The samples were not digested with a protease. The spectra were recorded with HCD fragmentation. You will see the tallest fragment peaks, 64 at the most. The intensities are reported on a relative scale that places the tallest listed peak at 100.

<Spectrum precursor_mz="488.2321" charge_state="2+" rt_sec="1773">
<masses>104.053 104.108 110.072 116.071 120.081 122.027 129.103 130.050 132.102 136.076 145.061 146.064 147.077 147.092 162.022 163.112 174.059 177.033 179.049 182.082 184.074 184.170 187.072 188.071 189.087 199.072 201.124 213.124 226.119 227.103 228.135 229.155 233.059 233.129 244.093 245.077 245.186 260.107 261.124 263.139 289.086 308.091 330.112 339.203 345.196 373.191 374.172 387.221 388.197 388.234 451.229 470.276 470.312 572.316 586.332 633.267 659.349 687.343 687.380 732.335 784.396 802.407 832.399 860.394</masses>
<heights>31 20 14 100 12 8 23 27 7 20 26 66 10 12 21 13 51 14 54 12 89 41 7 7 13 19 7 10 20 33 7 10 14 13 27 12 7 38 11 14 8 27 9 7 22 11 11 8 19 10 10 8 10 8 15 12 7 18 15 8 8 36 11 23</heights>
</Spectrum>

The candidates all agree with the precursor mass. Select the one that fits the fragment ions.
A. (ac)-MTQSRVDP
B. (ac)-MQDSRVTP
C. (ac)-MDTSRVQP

(C)
b and y ions matched to peaks: 5 for A, 4 for B and 9 for C.

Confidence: firm
Interpreted peaks:
- y1, 116.071
- y5, 586.332
- y6, 687.380
- y7, 802.407
- b1, 174.059
- b2, 289.086
- b5, 633.267
- b6, 732.335
- b7, 860.394
- y2-H2O, 226.119
- y2-NH3, 227.103
- y7-H2O, 784.396
- a1, 146.064
- a7, 832.399
- imm(M), 104.053